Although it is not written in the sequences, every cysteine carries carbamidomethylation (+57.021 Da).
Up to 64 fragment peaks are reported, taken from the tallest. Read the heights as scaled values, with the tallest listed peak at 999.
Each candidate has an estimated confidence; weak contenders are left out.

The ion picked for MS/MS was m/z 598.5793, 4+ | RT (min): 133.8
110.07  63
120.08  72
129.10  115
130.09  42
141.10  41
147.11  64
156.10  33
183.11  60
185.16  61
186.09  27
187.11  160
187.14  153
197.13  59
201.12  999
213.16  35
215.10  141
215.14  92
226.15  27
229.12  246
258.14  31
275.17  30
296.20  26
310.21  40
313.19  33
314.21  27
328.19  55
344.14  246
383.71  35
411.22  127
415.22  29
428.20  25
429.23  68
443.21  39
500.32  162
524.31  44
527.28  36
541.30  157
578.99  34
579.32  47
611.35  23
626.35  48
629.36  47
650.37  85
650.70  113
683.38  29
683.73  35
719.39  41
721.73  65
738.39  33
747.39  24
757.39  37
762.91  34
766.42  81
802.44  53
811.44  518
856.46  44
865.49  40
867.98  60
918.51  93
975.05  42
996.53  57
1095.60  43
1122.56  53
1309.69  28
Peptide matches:
  DLDVITIPSKDVVMVHEPKQK	99%
Mods: none; Formula: C106H179N27O33S; Bond coverage: 17 of 20; Organism: Homo sapiens; Precursor neutral mass: 2390.288 Da; Residues whose order the peaks leave open: D1-L2, D11-V12, P18-K19
What each peak is: immonium H 110.07, y1-H2O 129.10, y1-NH3 130.09, y1 147.11, internal VI-CO 185.16, internal DV-CO 187.11, internal IT-CO 187.14, internal IT-H2O 197.13, a2 201.12, internal VI 213.16, internal DV 215.10, internal IT 215.14, internal PK 226.15, b2 229.12, y2-NH3 258.14, y2 275.17, internal VIT-H2O 296.20, internal PSK 313.19, internal VIT 314.21, internal LDV 328.19, b3 344.14, y6++ 383.71, a4 415.22, internal DVIT 429.23, b4 443.21, y4 500.32, internal PSKDV 527.28, y14+++ 541.30, y15+++ 578.99, y15+++ 13C 579.32, y5-H2O 611.35, internal PSKDVV 626.35, y5 629.36, y17+++ 650.37, y17+++ 13C 650.70, y12++ 719.39, y19+++ 721.73, y13++ 762.91, y6 766.42, y14-H2O++ 802.44, y14++ 811.44, y7 865.49, y15++ 867.98, y16++ 918.51, y17++ 975.05, y8 996.53, y9 1095.60, y11 1309.69

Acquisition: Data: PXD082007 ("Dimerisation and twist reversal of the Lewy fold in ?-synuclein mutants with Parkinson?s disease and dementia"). The biological material was derived from Homo sapiens. Sample conditions: material: brain; extract: sarkosyl-insoluble fraction; clinical group: Parkinson's disease; method: label-free LC-MS/MS, Q Exactive Plus. Protein cleavage by trypsin. Fragmentation used: HCD.